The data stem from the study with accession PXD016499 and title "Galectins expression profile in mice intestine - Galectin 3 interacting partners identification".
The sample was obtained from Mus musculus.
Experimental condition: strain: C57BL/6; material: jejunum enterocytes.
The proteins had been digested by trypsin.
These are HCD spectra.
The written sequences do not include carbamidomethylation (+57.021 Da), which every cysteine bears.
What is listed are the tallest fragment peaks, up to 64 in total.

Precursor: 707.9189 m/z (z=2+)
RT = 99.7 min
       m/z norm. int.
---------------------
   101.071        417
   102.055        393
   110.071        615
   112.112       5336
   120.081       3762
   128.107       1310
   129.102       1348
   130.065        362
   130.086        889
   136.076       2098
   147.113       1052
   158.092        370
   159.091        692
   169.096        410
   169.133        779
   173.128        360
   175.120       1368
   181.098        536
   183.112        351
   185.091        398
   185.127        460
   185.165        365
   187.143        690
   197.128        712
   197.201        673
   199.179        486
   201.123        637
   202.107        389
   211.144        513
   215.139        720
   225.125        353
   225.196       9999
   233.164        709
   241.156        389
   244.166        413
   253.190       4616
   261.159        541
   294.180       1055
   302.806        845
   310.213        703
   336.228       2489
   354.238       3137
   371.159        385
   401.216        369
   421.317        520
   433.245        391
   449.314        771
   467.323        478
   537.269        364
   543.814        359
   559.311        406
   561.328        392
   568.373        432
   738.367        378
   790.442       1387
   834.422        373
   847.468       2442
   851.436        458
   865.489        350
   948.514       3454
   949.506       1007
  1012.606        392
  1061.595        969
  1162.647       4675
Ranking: {"[Delta:H(2)C(2)]-IITLTGPTNAIFK": "moderate"}
Measured neutral mass: 1413.823 Da
Explained peaks: {"112.112": "a1", "120.081": "imm(F)", "129.102": "y1-H2O", "130.086": "y1-NH3", "147.113": "y1", "185.127": "AI internal", "187.143": "IT-CO internal", "197.128": "IT-H2O internal", "215.139": "IT internal", "225.196": "a2", "233.164": "IF-CO internal", "253.190": "b2", "261.159": "IF internal", "294.180": "y2", "336.228": "b3-H2O", "354.238": "b3", "449.314": "b4-H2O", "467.323": "b4", "568.373": "b5", "790.442": "y7", "847.468": "y8", "948.514": "y9", "1061.595": "y10", "1162.647": "y11"}